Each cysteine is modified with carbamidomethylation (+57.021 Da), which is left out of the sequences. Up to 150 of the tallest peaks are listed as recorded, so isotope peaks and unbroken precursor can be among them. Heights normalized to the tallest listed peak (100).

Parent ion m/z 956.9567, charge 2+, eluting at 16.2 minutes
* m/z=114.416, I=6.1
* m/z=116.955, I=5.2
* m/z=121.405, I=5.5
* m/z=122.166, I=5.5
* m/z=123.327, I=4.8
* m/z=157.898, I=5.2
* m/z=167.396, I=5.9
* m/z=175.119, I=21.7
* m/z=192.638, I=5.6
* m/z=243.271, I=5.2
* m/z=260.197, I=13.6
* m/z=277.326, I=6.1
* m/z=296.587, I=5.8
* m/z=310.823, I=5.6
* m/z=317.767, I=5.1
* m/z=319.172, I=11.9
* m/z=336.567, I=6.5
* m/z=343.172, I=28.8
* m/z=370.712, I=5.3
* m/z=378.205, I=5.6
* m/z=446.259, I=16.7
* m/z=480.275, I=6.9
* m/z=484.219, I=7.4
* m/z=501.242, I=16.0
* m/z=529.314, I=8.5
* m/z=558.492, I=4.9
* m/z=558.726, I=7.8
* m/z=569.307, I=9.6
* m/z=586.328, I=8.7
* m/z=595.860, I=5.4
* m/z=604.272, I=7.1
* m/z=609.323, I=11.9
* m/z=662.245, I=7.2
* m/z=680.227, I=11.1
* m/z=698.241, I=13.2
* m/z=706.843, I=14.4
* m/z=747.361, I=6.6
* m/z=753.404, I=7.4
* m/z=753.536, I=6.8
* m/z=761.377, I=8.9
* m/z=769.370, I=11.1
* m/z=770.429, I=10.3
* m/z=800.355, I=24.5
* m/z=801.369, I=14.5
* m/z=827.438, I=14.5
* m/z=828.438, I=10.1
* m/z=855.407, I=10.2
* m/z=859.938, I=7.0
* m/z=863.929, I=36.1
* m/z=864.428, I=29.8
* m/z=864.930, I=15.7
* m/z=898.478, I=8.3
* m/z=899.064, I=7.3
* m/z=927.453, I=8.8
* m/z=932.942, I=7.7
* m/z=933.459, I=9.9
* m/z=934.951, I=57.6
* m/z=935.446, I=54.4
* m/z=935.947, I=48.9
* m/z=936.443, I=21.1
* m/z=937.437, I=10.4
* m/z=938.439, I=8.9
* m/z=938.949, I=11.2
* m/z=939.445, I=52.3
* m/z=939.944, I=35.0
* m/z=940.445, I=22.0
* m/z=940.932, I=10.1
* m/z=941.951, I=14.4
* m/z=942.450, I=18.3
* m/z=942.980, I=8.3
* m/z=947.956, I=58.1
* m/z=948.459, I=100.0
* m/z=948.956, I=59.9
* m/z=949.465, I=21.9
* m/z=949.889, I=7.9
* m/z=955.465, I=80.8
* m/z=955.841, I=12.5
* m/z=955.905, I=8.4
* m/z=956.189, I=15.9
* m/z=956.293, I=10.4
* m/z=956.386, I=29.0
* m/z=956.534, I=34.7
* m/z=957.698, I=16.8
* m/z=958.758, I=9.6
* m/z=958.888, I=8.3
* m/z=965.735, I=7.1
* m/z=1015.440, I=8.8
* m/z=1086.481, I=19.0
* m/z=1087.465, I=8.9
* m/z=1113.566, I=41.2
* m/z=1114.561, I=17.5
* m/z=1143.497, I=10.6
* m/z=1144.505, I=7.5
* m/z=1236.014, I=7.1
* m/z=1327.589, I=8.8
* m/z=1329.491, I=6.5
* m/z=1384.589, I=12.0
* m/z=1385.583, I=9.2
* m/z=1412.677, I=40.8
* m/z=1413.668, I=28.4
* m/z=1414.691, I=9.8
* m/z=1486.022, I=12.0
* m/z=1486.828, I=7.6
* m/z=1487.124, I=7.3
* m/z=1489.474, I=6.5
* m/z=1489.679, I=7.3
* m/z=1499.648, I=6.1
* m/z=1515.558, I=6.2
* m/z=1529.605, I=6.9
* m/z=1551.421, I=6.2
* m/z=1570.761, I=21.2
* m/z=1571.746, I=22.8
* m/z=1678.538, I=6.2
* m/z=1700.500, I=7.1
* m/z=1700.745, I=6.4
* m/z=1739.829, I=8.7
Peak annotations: y1 = 175.12, y3 = 319.17, y5 = 529.31, y6 = 586.33, y9 = 827.44, y10 = 898.48, y13 = 1113.57, y16 = 1412.68, y16++ = 706.84, y18 = 1570.76, y19++ = 863.93, b3 = 343.17, b5 = 501.24, b8 = 800.36, b11 = 1015.44, b12 = 1086.48, b13 = 1143.50, b15 = 1327.59, y6-NH3 = 569.31, y19-NH3++ = 855.41, b5-NH3 = 484.22, precursor-H2O++ = 947.96, y9 isotope = 828.44, y19++ isotope = 864.43, y19++ 2nd isotope = 864.93, precursor-H2O++ isotope = 948.46, precursor-H2O++ 2nd isotope = 948.96, precursor-H2O++ 3rd isotope = 949.47, y13 isotope = 1114.56, b13 isotope = 1144.51, y16 isotope = 1413.67
Possible peptides:
#1 GERGTP(ox)GESGAAGPSGPIGSR - 70%

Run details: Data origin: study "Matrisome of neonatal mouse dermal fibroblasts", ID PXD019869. Sampled organism(s): Mus musculus. Recorded for this sample: material: extracellular matrix deposited by neonatal dermal fibroblasts; genotype: wild type; extract: decellularized matrix, urea solubilized, deglycosylated, Lys-C/trypsin digest. The digesting enzyme was trypsin. Note that the instrument was LTQ Orbitrap Velos.